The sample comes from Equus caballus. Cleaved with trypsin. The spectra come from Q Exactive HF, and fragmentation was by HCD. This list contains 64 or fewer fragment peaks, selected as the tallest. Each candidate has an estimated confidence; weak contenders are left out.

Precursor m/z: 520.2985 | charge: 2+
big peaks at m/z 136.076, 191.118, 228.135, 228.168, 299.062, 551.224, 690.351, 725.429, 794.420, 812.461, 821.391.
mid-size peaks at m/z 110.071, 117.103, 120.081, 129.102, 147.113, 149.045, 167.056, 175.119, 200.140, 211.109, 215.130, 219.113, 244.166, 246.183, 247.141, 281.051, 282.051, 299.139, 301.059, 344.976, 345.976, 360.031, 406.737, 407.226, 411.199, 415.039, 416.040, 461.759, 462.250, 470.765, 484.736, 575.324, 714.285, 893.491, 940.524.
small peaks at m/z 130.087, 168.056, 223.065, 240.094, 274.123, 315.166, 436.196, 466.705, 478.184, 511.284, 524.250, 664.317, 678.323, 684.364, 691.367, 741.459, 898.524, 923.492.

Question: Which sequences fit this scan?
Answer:
1) VQSPRPEVK - near certain

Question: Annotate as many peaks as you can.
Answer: 129.102 is y1-H2O | 130.087 is y1-NH3 | 147.113 is y1 | 200.140 is a2 | 211.109 is b2-NH3 | 228.135 is b2 | 246.183 is y2 | 315.166 is b3 | 406.737 is y7(2+) | 461.759 is y8-H2O(2+) | 462.250 is y8-NH3(2+) | 470.765 is y8(2+) | 725.429 is y6 | 794.420 is b7 | 812.461 is y7 | 893.491 is b8 | 923.492 is y8-NH3 | 940.524 is y8

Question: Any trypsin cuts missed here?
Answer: No missed sites.